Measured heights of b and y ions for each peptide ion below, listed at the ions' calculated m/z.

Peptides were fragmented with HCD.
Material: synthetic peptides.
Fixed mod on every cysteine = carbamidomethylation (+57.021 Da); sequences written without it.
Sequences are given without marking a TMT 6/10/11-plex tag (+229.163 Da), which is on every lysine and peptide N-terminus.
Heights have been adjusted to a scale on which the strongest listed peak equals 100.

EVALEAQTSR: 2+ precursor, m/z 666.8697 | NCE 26
175.119 29 y1
262.151 7 y2
346.172 16 y6++
359.213 64 b1
363.199 6 y3
458.281 41 b2
491.257 5 y4
529.318 29 b3
562.294 92 y5
642.402 29 b4
691.337 18 y6
771.445 100 b5
804.421 20 y7
842.482 23 b6
875.458 41 y8
970.541 21 b7
974.527 51 y9
1158.620 11 b9

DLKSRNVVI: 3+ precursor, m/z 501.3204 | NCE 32
132.102 44 y1
231.170 31 y2
345.197 59 b1
408.273 34 b3++
451.789 19 b4++
522.840 19 y7++
529.840 19 b5++
579.382 100 y8++
600.383 9 y5
636.395 34 b7++
685.930 34 b8++
687.415 22 y6

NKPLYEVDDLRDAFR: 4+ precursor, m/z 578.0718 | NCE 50
175.119 100 y1
322.187 13 y2
332.680 8 y5++
344.213 46 b1
351.239 55 b2++
389.222 99 y6++
393.224 84 y3
399.766 9 b3++
446.735 9 y7++
456.308 43 b4++
504.249 3 y8++
508.251 59 y4
537.839 18 b5++
553.783 1 y9++
602.361 19 b6++
699.836 1 y11++
701.471 6 b2
709.408 2 b8++
766.922 3 b9++
777.437 4 y6
798.524 1 b3
804.904 2 y13++
911.608 3 b4

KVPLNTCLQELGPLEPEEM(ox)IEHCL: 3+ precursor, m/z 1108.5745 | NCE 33
292.133 4 y2
343.752 4 b2++
429.191 11 y3
448.820 4 b4++
505.842 6 b5++
556.366 6 b6++
558.234 4 y4
587.249 3 y9++
587.428 8 b1
636.381 32 b7++
671.318 3 y5
686.497 18 b2
692.923 30 b8++
756.952 54 b9++
785.350 2 y13++
818.354 4 y6
821.474 100 b10++
878.016 30 b11++
896.633 4 b4
906.526 28 b12++
947.396 2 y7
1010.676 4 b5
1011.595 4 b14++
1076.116 7 b15++
1111.724 3 b6
1173.491 22 y9
1214.545 1 y20++
1271.755 3 b7
1302.534 3 y10
1384.839 4 b8
1569.692 5 y13
1641.940 2 b10
1755.024 1 b11
1812.045 1 b12

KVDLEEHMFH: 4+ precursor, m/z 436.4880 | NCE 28
156.077 63 y1
286.126 34 y4++
294.218 6 b1++
303.145 18 y2
343.752 5 b2++
350.647 19 y5++
401.265 97 b3++
415.169 2 y6++
434.186 31 y3
457.807 46 b4++
471.711 11 y7++
480.936 11 b8+++
522.329 100 b5++
571.245 13 y4
586.850 71 b6++
655.379 10 b7++
700.287 5 y5
829.330 2 y6

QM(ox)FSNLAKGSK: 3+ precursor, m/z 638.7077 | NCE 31
358.229 50 b1
474.816 50 y5++
520.329 100 y3
697.897 50 b8++
705.429 50 y9++
778.947 50 y10++

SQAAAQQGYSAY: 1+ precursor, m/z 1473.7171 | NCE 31
317.202 14 b1
340.150 1 y3
445.261 39 b2
516.298 63 b3
587.335 99 b4
658.372 93 b5
688.294 3 y6
786.431 100 b6
914.489 71 b7
971.511 57 b8
1134.574 48 b9
1221.606 40 b10
1292.643 19 b11

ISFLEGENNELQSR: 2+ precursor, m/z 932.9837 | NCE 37
175.119 54 y1
262.151 19 y2
343.254 100 b1
390.210 17 y3
430.286 80 b2
503.294 53 y4
577.355 66 b3
632.336 11 y5
690.439 49 b4
746.379 11 y6
819.481 47 b5
860.422 28 y7
876.503 19 b6
989.465 5 y8
1005.545 21 b7
1046.486 51 y9
1119.588 10 b8
1175.529 24 y10
1233.631 8 b9
1288.613 19 y11
1362.674 11 b10
1435.681 15 y12
1475.758 3 b11
1522.713 45 y13
1603.817 1 b12
1690.849 8 b13

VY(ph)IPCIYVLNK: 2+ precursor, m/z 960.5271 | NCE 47
329.239 100 b1
376.276 21 y1
490.319 18 y2
572.268 78 b2
603.403 14 y3
685.352 26 b3
702.471 6 y4
782.405 1 b4
865.534 4 y5
942.436 4 b5
1055.520 1 b6
1235.702 1 y8

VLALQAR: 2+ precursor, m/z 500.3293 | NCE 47
175.119 83 y1
244.153 1 y4++
246.156 14 y2
329.239 59 b1
374.215 7 y3
442.323 67 b2
487.299 6 y4
513.360 100 b3
558.336 9 y5
626.444 20 b4
671.420 13 y6
754.502 3 b5